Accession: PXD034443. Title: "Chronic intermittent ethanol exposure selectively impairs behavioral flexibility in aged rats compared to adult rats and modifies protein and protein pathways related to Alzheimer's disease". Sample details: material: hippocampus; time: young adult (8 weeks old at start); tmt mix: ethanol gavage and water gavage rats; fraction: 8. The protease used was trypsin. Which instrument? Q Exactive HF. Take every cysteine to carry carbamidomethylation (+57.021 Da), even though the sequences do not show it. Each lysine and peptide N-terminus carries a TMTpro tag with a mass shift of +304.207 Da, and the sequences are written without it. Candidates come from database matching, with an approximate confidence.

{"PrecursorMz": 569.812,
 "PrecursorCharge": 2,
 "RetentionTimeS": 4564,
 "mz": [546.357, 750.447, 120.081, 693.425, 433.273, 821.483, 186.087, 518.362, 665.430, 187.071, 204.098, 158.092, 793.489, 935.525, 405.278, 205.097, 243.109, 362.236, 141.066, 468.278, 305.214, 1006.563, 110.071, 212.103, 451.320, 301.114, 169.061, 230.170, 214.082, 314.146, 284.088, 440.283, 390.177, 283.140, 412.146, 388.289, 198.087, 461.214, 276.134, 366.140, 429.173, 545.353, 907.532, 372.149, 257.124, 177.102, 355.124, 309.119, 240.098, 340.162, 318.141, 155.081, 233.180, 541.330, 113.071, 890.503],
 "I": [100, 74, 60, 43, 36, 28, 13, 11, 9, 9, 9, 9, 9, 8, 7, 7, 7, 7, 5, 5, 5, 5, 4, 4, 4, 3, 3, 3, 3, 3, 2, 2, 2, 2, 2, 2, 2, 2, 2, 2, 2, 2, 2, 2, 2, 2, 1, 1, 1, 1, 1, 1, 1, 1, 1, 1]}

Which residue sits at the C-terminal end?
It is asparagine (N).

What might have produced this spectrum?
- GALFGANAN (prob. 99%)

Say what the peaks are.
120.08 (Imm-F), 177.10 (internal-FG-CO), 186.09 (y2-H2O), 187.07 (y2-NH3), 204.10 (y2), 205.10 (internal-FG), 243.11 (internal-GAN), 257.12 (internal-ANA), 276.13 (internal-FGA), 301.11 (y3-NH3), 305.21 (tag ion), 314.15 (internal-GANA), 318.14 (y3), 362.24 (b1), 372.15 (y4-NH3), 390.18 (internal-FGAN), 405.28 (a2), 429.17 (y5-NH3), 433.27 (b2), 518.36 (a3), 546.36 (b3), 665.43 (a4), 693.43 (b4), 750.45 (b5), 793.49 (a6), 821.48 (b6), 907.53 (a7), 935.53 (b7), 1006.56 (b8)

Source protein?
V-type proton ATPase subunit E 1 (Atp6v1e1, Q6PCU2), residues 213 to 221.

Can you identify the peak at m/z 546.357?
m/z 546.357 is labelled b3, which refers to the first 3 residues (GAL), charge 1+.

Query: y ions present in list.
y2 and y3.

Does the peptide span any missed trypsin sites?
No site was missed.